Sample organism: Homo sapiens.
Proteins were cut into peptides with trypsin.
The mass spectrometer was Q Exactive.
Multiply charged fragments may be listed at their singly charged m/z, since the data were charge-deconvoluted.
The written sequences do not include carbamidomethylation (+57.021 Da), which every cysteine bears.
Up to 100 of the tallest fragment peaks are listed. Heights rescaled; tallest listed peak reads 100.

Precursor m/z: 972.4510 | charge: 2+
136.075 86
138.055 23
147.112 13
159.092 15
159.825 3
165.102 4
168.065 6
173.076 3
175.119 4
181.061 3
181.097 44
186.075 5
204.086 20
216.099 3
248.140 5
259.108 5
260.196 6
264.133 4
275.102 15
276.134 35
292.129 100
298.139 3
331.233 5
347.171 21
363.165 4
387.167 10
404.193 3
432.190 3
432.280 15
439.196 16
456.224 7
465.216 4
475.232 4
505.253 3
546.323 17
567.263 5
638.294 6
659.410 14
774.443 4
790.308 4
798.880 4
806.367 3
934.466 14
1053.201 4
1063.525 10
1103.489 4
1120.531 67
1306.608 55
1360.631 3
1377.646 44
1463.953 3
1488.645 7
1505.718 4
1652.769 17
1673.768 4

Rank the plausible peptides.
YQFQAWGECDLNTALK, very high

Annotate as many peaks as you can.
y1 147.112
y2 260.196
y3 331.233
y4 432.280
y5 546.323
y6 659.410
y7 774.443
y8 934.466
y10 1120.531
y11 1306.608
y12 1377.646
y13 1505.718
y14 1652.769
b2 292.129
b3 439.196
b4 567.263
b5 638.294
y10-NH3 1103.489
y12-NH3 1360.631
b2-NH3 275.102
b6-H2O 806.367
a2 264.133
NT internal 216.099
QF-CO internal 248.140
QF internal 276.134
FQA internal 347.171
QFQ internal 404.193
QFQA internal 475.232
Y immonium 136.075
W immonium 159.092

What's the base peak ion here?
The peak at m/z 292.129 is b2: the first 2 residues (YQ), charge 1+.